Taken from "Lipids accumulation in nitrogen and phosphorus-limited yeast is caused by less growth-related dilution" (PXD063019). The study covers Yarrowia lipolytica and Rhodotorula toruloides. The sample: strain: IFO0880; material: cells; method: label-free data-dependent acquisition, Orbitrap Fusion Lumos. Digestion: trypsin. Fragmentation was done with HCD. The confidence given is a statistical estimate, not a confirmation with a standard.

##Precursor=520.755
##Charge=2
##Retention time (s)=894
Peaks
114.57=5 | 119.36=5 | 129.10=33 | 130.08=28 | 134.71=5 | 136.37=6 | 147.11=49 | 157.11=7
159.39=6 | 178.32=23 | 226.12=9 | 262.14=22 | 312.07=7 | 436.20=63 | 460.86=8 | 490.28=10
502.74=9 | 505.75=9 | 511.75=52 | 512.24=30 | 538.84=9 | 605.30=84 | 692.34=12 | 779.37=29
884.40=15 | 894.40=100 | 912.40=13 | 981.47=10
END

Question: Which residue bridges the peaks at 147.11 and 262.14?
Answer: Peak-to-peak difference 115.03; matches aspartate (D), residue mass 115.03.

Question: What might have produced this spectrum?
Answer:
1) RIGYDSSDK (firm)

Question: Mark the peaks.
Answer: 129.10 = y1-H2O | 130.08 = y1-NH3 | 147.11 = y1 | 262.14 = y2 | 436.20 = y4 | 490.28 = b4 | 511.75 = precursor-H2O++ | 512.24 = precursor-NH3++ | 605.30 = b5 | 692.34 = b6 | 779.37 = b7 | 884.40 = y8 | 894.40 = b8

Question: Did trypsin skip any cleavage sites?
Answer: 1, located after R1.

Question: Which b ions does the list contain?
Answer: b4, b5, b6, b7 and b8.